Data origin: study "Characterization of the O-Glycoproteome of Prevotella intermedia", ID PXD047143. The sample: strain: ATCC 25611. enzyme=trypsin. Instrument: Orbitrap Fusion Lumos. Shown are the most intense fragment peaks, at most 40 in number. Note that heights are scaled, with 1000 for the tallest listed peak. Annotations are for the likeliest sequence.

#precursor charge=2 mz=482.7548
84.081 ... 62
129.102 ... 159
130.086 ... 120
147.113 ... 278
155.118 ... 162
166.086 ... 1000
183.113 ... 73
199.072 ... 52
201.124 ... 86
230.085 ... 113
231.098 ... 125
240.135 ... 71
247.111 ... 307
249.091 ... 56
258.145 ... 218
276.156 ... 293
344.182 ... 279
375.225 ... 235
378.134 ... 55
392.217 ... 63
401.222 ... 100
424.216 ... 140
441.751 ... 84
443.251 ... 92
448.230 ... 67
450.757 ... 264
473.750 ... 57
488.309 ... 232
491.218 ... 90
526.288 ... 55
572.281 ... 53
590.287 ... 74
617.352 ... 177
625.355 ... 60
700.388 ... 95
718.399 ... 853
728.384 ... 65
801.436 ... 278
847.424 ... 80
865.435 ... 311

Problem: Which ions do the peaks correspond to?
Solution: imm(K-NH3) (84.081), y1-H2O (129.102), y1-NH3 (130.086), y1 (147.113), b2-CH4SO (183.113), internal TE (231.098), b2 (247.111), internal M(ox)T (249.091), y2-H2O (258.145), y2 (276.156), internal TEL (344.182), y3 (375.225), internal M(ox)TE (378.134), y7-H2O^2 (424.216), internal TELV (443.251), precursor-CH4SO^2 (450.757), precursor-H2O^2 (473.750), y4 (488.309), internal M(ox)TEL (491.218), b5-CH4SO (526.288), b5-H2O (572.281), b5 (590.287), y5 (617.352), b6-CH4SO (625.355), y6-H2O (700.388), y6 (718.399), y7-CH4SO (801.436), y7-H2O (847.424), y7 (865.435)

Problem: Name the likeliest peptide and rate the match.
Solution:
* VM(ox)TELVEK (near certain)

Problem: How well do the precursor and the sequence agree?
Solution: From the calculated m/z, 482.7546, an error of +0.4 ppm follows.

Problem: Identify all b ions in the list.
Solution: b2 and b5.

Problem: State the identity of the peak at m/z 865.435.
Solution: Peak at m/z 865.435, assigned y7: the last 7 residues (MTELVEK), charge 1+.